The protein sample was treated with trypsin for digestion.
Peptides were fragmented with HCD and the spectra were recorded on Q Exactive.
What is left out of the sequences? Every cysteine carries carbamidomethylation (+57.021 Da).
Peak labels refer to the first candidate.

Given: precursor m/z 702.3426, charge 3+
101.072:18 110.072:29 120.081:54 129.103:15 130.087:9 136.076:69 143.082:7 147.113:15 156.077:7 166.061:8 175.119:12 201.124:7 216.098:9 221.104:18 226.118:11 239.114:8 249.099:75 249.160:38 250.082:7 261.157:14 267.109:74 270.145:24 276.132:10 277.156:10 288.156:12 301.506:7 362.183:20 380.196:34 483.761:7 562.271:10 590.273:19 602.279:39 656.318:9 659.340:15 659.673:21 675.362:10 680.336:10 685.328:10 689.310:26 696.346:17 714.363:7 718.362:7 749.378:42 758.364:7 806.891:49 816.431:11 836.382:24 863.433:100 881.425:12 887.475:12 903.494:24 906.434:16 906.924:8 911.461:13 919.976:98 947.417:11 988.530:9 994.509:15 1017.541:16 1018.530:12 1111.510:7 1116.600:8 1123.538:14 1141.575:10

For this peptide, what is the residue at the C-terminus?
Lysine, i.e. K.

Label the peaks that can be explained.
y1 +K at 147.11 | y2 +N at 261.16 | y5 +PDE at 602.28 | y6 +S at 689.31 | y7 +F at 836.38 | y9 +FQ at 1111.51 | b2 +YL at 277.16 | b5 +QNH at 656.32 | b7 +PQ at 881.43 | b8 +I at 994.51 | b9 +F at 1141.58 | y1-H2O at 129.10 | y1-NH3 at 130.09 | y8-NH3 at 947.42 | y15-NH3^2+ at 906.43 | a2 at 249.16 | p-H2O^3+ at 696.35 | Q immonium at 101.07 | H immonium at 110.07 | F immonium at 120.08 | Y immonium at 136.08

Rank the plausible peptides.
1. YLQNHPQIFQFSPDENK - 99%

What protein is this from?
Ubiquitin carboxyl-terminal hydrolase 40 (USP40, A0A8V0Y882, Gallus gallus), residues 413 to 429.

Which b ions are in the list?
b2, b5, b7, b8 and b9.